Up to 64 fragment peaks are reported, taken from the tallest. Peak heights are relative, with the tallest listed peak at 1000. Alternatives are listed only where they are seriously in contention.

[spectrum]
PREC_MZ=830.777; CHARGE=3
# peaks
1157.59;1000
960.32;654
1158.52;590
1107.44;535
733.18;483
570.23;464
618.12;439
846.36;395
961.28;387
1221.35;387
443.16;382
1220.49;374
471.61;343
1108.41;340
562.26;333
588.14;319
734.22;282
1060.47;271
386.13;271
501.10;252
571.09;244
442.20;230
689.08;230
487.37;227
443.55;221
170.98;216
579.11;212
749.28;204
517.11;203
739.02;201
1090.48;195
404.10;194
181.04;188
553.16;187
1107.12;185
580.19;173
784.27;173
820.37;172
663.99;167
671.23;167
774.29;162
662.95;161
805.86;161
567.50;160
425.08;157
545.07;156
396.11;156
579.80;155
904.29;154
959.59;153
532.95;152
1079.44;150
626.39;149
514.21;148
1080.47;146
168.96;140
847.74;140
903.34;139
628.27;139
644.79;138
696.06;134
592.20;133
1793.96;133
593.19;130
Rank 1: HDSTFTLTGFLIPTIIDTLQEK
How sure: 0.99
Runners-up: -
Modified residues: none
Formula: C114H180N26O36
Share of listed intensity explained: 51%
Bond coverage: 15 of 21
Protein match: Light-independent protochlorophyllide reductase iron-sulfur ATP-binding protein (chlL, Q115L1)
Species: Trichodesmium erythraeum
Marked peaks:
170.98,b3++
386.13,y3-H2O
404.10,y3
517.11,y4
588.14,b5
618.12,y5
671.23,b6-H2O
689.08,b6
733.18,y6
734.22,y6 isotope
774.29,a7
784.27,b7-H2O
846.36,y7
903.34,b8
959.59,y8
960.32,b9
961.28,b9 isotope
1060.47,y9
1079.44,a10
1107.44,b10
1108.41,b10 isotope
1157.59,y10
1158.52,y10 isotope
1220.49,b11

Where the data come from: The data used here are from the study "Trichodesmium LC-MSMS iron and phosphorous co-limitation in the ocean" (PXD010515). Taxonomy: Trichodesmium erythraeum IMS101. Experimental condition: strain: IMS101. For digestion, trypsin was used. Recorded on Orbitrap Fusion. Fragment m/z values are accurate only to about 0.5.